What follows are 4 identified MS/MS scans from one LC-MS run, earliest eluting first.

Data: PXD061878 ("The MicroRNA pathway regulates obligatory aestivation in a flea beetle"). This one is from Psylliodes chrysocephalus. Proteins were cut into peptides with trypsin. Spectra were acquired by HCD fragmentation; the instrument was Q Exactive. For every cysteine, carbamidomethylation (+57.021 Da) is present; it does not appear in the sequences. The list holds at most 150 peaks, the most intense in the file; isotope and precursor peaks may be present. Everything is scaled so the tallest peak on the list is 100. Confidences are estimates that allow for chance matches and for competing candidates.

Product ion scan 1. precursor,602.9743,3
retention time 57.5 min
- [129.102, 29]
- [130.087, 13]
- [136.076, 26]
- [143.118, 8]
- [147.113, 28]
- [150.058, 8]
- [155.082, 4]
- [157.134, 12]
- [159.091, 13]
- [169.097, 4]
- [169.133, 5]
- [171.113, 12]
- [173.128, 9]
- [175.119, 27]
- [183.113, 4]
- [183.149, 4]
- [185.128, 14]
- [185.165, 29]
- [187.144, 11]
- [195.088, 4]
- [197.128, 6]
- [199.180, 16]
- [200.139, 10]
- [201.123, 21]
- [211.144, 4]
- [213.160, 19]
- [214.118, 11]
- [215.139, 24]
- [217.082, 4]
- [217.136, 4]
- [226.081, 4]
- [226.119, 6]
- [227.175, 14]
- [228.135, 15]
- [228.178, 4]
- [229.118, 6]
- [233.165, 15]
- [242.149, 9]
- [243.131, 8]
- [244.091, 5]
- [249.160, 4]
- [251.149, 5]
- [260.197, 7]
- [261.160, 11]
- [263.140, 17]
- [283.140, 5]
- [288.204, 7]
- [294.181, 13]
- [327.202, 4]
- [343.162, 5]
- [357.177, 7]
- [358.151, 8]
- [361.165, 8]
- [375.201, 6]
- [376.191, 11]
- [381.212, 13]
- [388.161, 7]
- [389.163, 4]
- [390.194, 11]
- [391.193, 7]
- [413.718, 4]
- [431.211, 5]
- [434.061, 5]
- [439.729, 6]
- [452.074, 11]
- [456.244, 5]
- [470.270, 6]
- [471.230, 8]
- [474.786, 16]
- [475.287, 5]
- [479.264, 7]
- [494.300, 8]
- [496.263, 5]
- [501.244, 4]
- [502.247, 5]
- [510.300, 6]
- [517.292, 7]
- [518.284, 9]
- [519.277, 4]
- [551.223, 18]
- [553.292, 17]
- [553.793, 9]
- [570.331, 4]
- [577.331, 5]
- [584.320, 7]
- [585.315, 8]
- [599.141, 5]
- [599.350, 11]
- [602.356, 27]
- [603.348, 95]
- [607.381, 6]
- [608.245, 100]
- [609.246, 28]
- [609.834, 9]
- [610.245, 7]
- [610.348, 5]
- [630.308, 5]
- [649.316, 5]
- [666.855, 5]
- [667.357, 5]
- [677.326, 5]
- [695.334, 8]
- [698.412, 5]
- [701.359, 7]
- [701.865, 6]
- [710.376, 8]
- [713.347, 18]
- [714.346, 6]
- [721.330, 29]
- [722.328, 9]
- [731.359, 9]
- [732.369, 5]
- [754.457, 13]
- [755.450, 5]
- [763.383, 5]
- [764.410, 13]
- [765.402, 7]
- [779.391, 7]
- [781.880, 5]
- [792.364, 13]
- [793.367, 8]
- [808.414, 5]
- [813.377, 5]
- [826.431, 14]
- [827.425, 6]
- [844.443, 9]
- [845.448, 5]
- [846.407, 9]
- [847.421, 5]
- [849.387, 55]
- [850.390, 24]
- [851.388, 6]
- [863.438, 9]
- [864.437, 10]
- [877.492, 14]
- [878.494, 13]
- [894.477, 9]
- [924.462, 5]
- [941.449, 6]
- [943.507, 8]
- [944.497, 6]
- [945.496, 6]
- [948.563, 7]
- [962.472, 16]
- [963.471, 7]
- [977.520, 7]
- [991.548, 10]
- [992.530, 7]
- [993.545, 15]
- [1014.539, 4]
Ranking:
1. LSTEQATILGALGCTDR with an M+1 precursor	confident
Annotation: {"173.128": "a2", "175.119": "y1", "183.113": "b2-H2O", "201.123": "b2", "242.149": "LGA internal", "361.165": "y6^2", "431.211": "b4", "551.223": "y4", "608.245": "y5", "609.246": "y5 13C", "610.245": "y5 13C2", "630.308": "b6", "713.347": "b7-H2O", "714.346": "b7-H2O 13C", "721.330": "y6", "722.328": "y6 13C", "731.359": "b7", "792.364": "y7", "793.367": "y7 13C", "826.431": "b8-H2O", "844.443": "b8", "845.448": "b8 13C", "849.387": "y8", "850.390": "y8 13C", "851.388": "y8 13C2", "962.472": "y9", "963.471": "y9 13C", "1014.539": "b10"}

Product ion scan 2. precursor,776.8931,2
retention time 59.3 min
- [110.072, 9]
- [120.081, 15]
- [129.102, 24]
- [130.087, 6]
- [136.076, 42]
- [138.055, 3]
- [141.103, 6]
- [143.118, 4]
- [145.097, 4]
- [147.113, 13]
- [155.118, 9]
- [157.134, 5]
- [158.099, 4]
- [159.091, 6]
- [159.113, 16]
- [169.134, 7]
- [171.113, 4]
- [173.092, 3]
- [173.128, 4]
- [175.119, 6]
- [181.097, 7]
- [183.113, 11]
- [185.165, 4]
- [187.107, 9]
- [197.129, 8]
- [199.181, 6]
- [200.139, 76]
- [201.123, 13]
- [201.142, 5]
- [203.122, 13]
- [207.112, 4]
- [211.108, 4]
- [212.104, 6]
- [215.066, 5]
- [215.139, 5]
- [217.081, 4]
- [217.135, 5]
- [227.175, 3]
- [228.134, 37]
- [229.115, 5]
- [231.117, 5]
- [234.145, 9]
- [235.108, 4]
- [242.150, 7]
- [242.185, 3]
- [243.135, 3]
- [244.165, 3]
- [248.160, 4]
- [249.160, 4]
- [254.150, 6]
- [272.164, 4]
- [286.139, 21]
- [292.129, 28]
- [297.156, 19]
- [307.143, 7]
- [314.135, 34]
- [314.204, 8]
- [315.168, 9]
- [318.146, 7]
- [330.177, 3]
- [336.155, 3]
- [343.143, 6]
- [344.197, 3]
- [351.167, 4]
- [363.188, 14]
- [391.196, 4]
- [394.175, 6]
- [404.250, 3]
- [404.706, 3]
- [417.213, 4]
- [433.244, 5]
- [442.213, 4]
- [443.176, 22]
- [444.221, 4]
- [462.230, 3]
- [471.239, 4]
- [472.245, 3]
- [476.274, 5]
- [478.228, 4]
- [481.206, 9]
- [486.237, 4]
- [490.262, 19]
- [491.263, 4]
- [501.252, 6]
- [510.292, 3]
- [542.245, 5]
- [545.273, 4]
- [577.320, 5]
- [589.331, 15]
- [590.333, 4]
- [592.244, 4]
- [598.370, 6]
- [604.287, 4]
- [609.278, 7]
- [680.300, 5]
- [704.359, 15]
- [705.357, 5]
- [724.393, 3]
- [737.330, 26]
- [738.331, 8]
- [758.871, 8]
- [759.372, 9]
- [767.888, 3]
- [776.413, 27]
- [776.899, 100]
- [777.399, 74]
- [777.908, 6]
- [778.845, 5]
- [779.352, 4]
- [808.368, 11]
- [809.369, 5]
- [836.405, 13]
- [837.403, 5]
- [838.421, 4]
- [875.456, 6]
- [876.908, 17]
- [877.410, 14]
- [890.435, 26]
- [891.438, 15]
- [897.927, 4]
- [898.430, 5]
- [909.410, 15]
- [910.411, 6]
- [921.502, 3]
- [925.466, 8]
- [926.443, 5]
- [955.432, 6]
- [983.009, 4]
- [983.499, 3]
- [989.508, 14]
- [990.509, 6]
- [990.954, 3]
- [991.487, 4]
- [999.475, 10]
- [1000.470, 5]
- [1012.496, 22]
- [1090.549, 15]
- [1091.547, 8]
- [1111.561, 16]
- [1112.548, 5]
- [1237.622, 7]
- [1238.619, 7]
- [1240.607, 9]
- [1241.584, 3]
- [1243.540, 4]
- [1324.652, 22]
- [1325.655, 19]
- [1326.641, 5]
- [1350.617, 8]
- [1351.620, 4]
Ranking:
1. NISFTVWDVGGQTK with an M+1 precursor	confident
Annotation: {"120.081": "F immonium", "129.102": "y1-H2O", "130.087": "y1-NH3", "147.113": "y1", "159.091": "W immonium", "200.139": "a2", "201.142": "a2 13C", "211.108": "b2-NH3", "228.134": "b2", "248.160": "y2", "297.156": "b3-H2O", "315.168": "b3", "318.146": "SFT-H2O internal", "336.155": "SFT internal", "433.244": "y4", "444.221": "b4-H2O", "462.230": "b4", "490.262": "y5", "491.263": "y5 13C", "545.273": "b5-H2O", "589.331": "y6", "590.333": "y6 13C", "704.359": "y7", "705.357": "y7 13C", "767.888": "prec-NH3^2", "890.435": "y8", "891.438": "y8 13C", "989.508": "y9", "990.509": "y9 13C", "1090.549": "y10", "1091.547": "y10 13C", "1237.622": "y11", "1238.619": "y11 13C", "1324.652": "y12", "1325.655": "y12 13C"}

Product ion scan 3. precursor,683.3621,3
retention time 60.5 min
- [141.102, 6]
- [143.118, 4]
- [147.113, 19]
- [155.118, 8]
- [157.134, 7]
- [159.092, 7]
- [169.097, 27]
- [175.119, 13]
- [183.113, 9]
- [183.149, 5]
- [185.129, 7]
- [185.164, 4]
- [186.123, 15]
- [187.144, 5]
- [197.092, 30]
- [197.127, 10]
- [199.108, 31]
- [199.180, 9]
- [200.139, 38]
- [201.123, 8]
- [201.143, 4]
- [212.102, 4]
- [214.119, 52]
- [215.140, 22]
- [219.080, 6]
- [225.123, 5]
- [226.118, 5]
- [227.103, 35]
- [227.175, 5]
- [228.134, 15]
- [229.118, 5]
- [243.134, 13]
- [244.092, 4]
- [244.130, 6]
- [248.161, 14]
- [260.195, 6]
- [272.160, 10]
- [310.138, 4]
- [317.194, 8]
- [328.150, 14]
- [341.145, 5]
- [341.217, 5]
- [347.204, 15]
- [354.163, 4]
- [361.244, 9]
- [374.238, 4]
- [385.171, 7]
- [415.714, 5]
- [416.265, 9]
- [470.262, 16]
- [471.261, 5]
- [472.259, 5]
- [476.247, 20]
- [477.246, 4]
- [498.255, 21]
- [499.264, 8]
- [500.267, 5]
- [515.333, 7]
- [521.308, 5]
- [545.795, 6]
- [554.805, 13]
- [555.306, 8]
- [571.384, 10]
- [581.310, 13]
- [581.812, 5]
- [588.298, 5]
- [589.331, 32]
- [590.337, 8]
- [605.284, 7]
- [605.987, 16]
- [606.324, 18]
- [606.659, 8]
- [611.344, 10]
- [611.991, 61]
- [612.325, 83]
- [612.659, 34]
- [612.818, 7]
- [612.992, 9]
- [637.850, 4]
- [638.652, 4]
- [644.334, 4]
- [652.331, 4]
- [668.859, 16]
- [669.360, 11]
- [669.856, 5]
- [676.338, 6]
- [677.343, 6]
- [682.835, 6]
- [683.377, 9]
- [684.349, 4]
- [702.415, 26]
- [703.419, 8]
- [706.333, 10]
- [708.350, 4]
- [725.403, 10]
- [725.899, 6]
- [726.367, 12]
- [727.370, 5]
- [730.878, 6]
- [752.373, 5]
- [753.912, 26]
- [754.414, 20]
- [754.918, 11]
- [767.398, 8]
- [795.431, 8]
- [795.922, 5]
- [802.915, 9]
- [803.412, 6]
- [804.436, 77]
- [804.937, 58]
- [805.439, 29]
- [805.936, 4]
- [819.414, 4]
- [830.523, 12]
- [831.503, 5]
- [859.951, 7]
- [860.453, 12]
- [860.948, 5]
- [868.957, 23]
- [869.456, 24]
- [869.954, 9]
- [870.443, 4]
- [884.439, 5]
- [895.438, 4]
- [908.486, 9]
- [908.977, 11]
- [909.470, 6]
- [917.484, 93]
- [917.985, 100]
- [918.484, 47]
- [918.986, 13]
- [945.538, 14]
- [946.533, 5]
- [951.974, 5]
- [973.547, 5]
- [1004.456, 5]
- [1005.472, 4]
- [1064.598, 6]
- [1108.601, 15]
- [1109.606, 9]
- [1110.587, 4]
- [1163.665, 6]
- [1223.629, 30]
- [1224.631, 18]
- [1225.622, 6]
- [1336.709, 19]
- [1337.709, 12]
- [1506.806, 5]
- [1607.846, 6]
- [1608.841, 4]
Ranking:
1. VNPETGLIDYDKLLETAR with an M+1 precursor	confident
Annotation: {"175.119": "y1", "186.123": "a2", "197.092": "b2-NH3", "199.108": "PE-CO internal", "199.180": "LI-CO internal", "201.123": "ID-CO internal", "212.102": "NP internal", "214.119": "b2", "215.140": "LE-CO internal", "225.123": "LE-H2O internal", "227.103": "PE internal", "227.175": "LI internal", "229.118": "ID internal", "243.134": "LE internal", "244.130": "DK internal", "272.160": "TGL internal", "310.138": "PET-H2O internal", "328.150": "PET internal", "341.145": "NPE internal", "347.204": "y3", "385.171": "PETG internal", "476.247": "y4", "477.246": "y4 13C", "498.255": "PETGL internal", "545.795": "y9-H2O^2", "554.805": "y9^2", "555.306": "y9^2 13C", "589.331": "y5", "590.337": "y5 13C", "611.344": "PETGLI internal", "611.991": "y16^3", "612.325": "y16^3 13C", "612.659": "y16^3 13C2", "612.992": "y16^3 13C3", "668.859": "y11^2", "669.360": "y11^2 13C", "669.856": "y11^2 13C2", "702.415": "y6", "703.419": "y6 13C", "725.403": "y12^2", "725.899": "y12^2 13C", "753.912": "y13^2", "754.414": "y13^2 13C", "754.918": "y13^2 13C2", "795.431": "y14-H2O^2", "795.922": "y14-NH3^2", "804.436": "y14^2", "804.937": "y14^2 13C", "805.439": "y14^2 13C2", "805.936": "y14^2 13C3", "859.951": "y15-H2O^2", "860.453": "y15-H2O^2 13C", "860.948": "y15-H2O^2 13C2", "868.957": "y15^2", "869.456": "y15^2 13C", "869.954": "y15^2 13C2", "908.486": "y16-H2O^2", "908.977": "y16-NH3^2", "917.484": "y16^2", "917.985": "y16^2 13C", "918.484": "y16^2 13C2", "918.986": "y16^2 13C3", "945.538": "y8", "946.533": "y8 13C", "1108.601": "y9", "1109.606": "y9 13C", "1223.629": "y10", "1224.631": "y10 13C", "1336.709": "y11", "1337.709": "y11 13C", "1506.806": "y13"}

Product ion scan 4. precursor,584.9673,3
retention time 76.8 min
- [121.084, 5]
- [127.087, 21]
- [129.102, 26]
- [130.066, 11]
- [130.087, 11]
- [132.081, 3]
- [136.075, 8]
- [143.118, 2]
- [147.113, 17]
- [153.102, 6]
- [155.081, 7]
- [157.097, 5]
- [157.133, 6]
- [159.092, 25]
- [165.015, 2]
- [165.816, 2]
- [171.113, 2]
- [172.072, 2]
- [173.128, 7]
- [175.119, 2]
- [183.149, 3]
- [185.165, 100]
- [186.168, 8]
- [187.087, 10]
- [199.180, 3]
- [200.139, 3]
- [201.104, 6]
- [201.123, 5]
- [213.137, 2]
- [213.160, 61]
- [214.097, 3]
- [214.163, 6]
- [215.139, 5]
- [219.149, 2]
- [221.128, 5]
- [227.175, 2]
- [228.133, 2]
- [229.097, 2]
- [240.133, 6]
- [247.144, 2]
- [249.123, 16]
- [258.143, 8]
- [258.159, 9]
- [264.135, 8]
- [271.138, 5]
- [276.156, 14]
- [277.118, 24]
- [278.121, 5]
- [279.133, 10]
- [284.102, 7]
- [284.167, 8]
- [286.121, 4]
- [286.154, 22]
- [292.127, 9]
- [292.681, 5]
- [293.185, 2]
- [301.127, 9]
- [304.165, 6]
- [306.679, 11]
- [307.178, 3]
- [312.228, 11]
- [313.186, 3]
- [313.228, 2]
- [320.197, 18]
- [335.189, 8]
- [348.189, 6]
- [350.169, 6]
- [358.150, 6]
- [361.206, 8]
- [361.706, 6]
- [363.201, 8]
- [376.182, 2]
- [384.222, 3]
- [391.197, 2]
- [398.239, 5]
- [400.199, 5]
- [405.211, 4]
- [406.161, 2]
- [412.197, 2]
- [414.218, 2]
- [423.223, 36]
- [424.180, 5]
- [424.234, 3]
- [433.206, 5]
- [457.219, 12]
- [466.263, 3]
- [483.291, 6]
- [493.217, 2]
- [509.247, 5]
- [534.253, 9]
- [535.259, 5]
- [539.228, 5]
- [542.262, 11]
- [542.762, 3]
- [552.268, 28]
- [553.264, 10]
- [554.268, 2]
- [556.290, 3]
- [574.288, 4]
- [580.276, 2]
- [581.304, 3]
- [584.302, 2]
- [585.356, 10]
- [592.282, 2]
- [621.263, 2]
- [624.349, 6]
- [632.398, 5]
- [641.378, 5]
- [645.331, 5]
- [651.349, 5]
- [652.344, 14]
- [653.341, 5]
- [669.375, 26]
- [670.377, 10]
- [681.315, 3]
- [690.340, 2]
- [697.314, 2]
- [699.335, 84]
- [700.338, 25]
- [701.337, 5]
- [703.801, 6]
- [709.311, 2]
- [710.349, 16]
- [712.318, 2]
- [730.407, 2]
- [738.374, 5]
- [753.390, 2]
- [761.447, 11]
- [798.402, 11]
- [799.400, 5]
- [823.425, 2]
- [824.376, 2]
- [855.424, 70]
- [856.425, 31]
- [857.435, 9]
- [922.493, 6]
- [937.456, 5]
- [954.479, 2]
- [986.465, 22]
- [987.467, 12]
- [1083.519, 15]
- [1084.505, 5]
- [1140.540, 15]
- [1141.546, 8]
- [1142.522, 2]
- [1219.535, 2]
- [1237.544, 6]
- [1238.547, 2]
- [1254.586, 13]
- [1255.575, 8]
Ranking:
1. VIVWNGPMGVFEFEK with an M+1 precursor	confident
Annotation: {"127.087": "GP-CO internal", "129.102": "y1-H2O", "130.066": "y2-NH3^2", "130.087": "y1-NH3", "147.113": "y1", "155.081": "GP internal", "157.097": "GV internal", "159.092": "W immonium", "172.072": "NG internal", "185.165": "a2", "186.168": "a2 13C", "213.160": "b2", "214.163": "b2 13C", "219.149": "VF-CO internal", "247.144": "VF internal", "249.123": "FE-CO internal", "258.143": "y2-H2O", "258.159": "VW-CO internal", "276.156": "y2", "277.118": "FE internal", "278.121": "FE internal 13C", "286.121": "GPM internal", "286.154": "VW internal", "301.127": "WN internal", "304.165": "GVF internal", "312.228": "b3", "313.228": "b3 13C", "350.169": "y5^2", "358.150": "WNG internal", "400.199": "VWN internal", "405.211": "y3-H2O", "406.161": "EFE internal", "423.223": "y3", "433.206": "GVFE internal", "457.219": "VWNG internal", "534.253": "y4-H2O", "535.259": "y4-H2O 13C", "542.262": "y9^2", "542.762": "y9^2 13C", "552.268": "y4", "641.378": "a6", "652.344": "b6-NH3", "653.341": "b6-NH3 13C", "669.375": "b6", "670.377": "b6 13C", "699.335": "y5", "700.338": "y5 13C", "701.337": "y5 13C2", "712.318": "y12-NH3^2", "798.402": "y6", "799.400": "y6 13C", "855.424": "y7", "856.425": "y7 13C", "857.435": "y7 13C2", "937.456": "b9-NH3", "954.479": "b9", "986.465": "y8", "987.467": "y8 13C", "1083.519": "y9", "1140.540": "y10", "1141.546": "y10 13C", "1254.586": "y11"}